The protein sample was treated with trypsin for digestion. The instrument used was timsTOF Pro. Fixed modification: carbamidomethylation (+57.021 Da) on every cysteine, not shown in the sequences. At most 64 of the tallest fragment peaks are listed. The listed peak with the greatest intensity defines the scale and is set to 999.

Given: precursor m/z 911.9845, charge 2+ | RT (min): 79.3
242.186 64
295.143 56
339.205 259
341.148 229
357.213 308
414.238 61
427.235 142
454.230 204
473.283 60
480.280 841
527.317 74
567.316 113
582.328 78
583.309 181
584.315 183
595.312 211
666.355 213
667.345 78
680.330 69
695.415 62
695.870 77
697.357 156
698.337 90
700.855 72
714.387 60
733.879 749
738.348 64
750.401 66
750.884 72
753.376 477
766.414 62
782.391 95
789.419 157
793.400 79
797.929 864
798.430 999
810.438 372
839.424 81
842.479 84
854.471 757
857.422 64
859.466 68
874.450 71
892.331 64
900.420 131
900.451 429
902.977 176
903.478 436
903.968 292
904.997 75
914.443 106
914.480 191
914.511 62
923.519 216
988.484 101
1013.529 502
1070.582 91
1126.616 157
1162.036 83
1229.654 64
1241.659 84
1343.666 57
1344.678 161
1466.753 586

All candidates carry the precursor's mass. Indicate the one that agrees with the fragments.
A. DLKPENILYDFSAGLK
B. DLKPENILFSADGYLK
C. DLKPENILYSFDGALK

Answer B: DLKPENILFSADGYLK. How many b and y ions does each candidate match? 13 for A, 20 for B and 13 for C.

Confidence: 0.95
Peak labels: 480.280 = y4+ | 595.312 = y5+ | 666.355 = y6+ | 753.376 = y7+ | 900.451 = y8+ | 1013.529 = y9+ | 1126.616 = y10+ | 1466.753 = y13+ | 733.879 = y13++ | 797.929 = y14++ | 854.471 = y15++ | 357.213 = b3+ | 583.309 = b5+ | 697.357 = b6+ | 810.438 = b7+ | 923.519 = b8+ | 1070.582 = b9+ | 1343.666 = b12+ | 700.855 = b13++ | 782.391 = b14++ | 242.186 = y2-H2O+ | 789.419 = y14-NH3++ | 339.205 = b3-H2O+ | 680.330 = b6-NH3+ | 793.400 = b7-NH3+ | 902.977 = p-H2O++ | 903.478 = p-NH3++ | 341.148 = internal PEN | 454.230 = internal PENI | 567.316 = internal PENIL | 714.387 = internal PENILF | 798.430 = y14++ 13C